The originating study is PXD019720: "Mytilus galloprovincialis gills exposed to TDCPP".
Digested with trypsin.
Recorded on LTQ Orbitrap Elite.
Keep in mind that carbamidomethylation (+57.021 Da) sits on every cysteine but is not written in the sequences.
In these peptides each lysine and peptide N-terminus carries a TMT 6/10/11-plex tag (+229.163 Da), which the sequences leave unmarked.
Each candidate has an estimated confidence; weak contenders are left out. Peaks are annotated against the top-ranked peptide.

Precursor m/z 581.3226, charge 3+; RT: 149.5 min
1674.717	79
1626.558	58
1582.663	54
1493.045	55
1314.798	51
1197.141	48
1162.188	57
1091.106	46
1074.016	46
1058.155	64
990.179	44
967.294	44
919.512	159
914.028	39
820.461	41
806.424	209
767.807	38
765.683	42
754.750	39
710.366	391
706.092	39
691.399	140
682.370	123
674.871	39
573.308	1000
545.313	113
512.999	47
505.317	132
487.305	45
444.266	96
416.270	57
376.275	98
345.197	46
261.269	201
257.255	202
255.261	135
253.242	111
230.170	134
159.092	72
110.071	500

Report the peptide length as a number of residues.
It contains 10 residues.

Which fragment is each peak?
ion	m/z
y1 +K	376.28
y2 +E	505.32
y3 +W	691.40
y4 +D	806.42
y5 +L	919.51
b1 +D	345.20
b2 +V	444.27
b3 +E	573.31
b4 +H	710.37
y2-H2O	487.31
a2	416.27
a3	545.31
a4	682.37
imm H	110.07
imm W	159.09
cleaved tag	230.17

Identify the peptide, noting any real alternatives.
DVEHILDWEK
Estimated confidence: 99%

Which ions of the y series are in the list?
y1, y2, y3, y4 and y5.

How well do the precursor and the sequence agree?
The theoretical value, m/z 581.3224, yields a relative error of +0.4 ppm.

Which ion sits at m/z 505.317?
m/z 505.317 represents y2, namely the last 2 residues (EK), charge 1+.